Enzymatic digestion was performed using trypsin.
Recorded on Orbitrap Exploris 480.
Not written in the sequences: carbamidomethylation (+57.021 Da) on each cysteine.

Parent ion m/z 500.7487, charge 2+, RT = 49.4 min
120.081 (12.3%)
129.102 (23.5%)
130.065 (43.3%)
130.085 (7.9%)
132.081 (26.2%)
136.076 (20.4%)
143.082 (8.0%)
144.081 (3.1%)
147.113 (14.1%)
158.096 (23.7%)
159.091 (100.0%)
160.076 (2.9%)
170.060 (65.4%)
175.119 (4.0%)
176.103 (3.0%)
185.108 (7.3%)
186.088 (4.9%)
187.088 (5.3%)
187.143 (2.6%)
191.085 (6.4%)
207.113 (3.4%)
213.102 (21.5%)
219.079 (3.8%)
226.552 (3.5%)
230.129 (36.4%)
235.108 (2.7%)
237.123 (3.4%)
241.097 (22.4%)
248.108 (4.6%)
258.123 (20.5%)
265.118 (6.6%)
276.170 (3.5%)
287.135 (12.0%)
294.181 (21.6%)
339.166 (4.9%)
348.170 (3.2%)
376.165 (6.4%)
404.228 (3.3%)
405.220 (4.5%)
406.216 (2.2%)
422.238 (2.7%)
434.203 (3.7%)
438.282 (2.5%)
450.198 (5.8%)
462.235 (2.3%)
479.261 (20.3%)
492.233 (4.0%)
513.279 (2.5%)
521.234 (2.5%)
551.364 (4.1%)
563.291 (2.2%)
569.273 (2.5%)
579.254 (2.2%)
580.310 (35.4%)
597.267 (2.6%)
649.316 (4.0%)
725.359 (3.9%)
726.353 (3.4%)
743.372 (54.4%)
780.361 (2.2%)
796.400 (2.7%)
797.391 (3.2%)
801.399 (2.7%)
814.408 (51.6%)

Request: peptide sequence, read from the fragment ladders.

The 2+ precursor ion, m/z 500.7487, has neutral mass 999.483 Da.

y series read C-terminus first; origin at water plus a proton (19.018):
y1 147.113: +128.095 = K
y2 294.181: +147.068 = F
y3 422.238: +128.057 = Q
y4 479.261: +57.023 = G
y5 580.310: +101.049 = T
y6 743.372: +163.062 = Y
y7 814.408: +71.036 = A
Last y ion to whole peptide (MH+): 186.08 = W

b-ion series, N-terminus onward, starting at 1.007 (a proton):
b2 258.123: +257.116 = a gap consistent with A + W, or E + Q
b? 579.254: +321.131 = a stretch that the mass alone does not identify
Last b ion to MH+ minus water: 403.23 = a stretch that the mass alone does not identify

Peptide match WAYTGQFK; calc. mass 999.481 Da.

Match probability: 0.99
Annotation: 147.113: y1; 294.181: y2; 422.238: y3; 479.261: y4; 580.310: y5; 743.372: y6; 814.408: y7; 258.123: b2; 579.254: b5; 129.102: y1-H2O; 130.085: y1-NH3; 276.170: y2-H2O; 404.228: y3-H2O; 462.235: y4-NH3; 725.359: y6-H2O; 796.400: y7-H2O; 230.129: a2; 492.233: p-NH3^2; 186.088: int(GQ); 207.113: int(AY-CO); 235.108: int(AY); 237.123: int(YT-CO); 265.118: int(YT); 287.135: int(TGQ); 434.203: int(TGQF); 450.198: int(YTGQ); 120.081: immonium F; 136.076: immonium Y; 159.091: immonium W